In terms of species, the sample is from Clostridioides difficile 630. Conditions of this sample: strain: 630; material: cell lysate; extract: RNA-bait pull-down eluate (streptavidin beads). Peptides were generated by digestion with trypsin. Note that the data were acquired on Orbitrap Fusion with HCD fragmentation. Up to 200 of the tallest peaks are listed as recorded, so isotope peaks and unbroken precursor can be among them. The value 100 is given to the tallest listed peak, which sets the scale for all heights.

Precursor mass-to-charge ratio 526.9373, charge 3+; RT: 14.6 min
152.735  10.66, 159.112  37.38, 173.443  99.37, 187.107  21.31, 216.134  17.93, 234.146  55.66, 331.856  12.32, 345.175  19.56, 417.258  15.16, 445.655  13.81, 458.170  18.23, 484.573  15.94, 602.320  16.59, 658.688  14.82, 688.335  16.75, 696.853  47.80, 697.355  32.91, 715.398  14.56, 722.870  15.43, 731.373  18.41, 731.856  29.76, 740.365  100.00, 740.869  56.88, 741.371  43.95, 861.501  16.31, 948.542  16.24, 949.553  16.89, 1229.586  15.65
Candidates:
* VSSNNESKLEKESK | high
Modifications: none | Molecular formula: C64H111N19O27 | Theoretical neutral mass: 1577.7897 Da | Backbone bonds with an ion: 5 of 13 | Organism: Clostridioides difficile | Measured neutral mass: 1577.790 Da | Order not fixed by the main ion series: S3-E6, K8-E12, S13-K14
Peak labels: y2 at 234.146 | y7 at 861.501 | y8 at 948.542 | y12++ at 696.853 | y13++ at 740.365 | b2 at 187.107 | y2-H2O at 216.134 | y3-H2O at 345.175 | y5-H2O at 602.320 | y6-H2O at 715.398 | y12-NH3++ at 688.335 | y13-H2O++ at 731.373 | y13-NH3++ at 731.856 | a2 at 159.112 | y12++ isotope at 697.355 | y13++ isotope at 740.869 | y13++ 2nd isotope at 741.371 | y8 isotope at 949.553